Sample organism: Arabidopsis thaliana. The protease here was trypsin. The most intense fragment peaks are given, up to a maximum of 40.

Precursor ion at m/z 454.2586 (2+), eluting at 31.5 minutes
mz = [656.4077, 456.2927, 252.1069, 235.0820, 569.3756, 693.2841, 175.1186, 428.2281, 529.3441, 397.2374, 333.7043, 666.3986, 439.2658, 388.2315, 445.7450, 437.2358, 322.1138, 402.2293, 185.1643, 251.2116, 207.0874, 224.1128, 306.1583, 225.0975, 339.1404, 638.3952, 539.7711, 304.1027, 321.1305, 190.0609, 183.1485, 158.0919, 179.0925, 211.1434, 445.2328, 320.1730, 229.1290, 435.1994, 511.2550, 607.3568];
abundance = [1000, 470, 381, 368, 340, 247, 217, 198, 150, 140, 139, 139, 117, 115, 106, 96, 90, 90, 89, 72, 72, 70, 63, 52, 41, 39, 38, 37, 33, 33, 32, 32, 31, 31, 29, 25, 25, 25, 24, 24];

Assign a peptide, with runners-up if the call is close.
NHSLPLAR
Conf.: 0.99

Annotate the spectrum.
158.0919 = y1-NH3, 175.1186 = y1, 183.1485 = internal-LP-CO, 207.0874 = internal-HS-H2O, 211.1434 = internal-LP, 224.1128 = a2, 225.0975 = internal-HS, 229.1290 = y2-NH3, 235.0820 = b2-NH3, 252.1069 = b2, 321.1305 = b3-H2O, 322.1138 = b3-NH3, 339.1404 = b3, 388.2315 = y7-H2O^2+, 397.2374 = y7^2+, 435.1994 = b4-NH3, 439.2658 = y4-NH3, 445.7450 = prec-NH3^2+, 456.2927 = y4, 569.3756 = y5, 638.3952 = y6-H2O, 656.4077 = y6

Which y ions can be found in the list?
y1, y4, y5, y6 and y7.

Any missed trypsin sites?
None present.

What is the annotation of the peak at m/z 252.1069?
m/z 252.1069 is due to b2, that is, the first 2 residues (NH), charge 1+.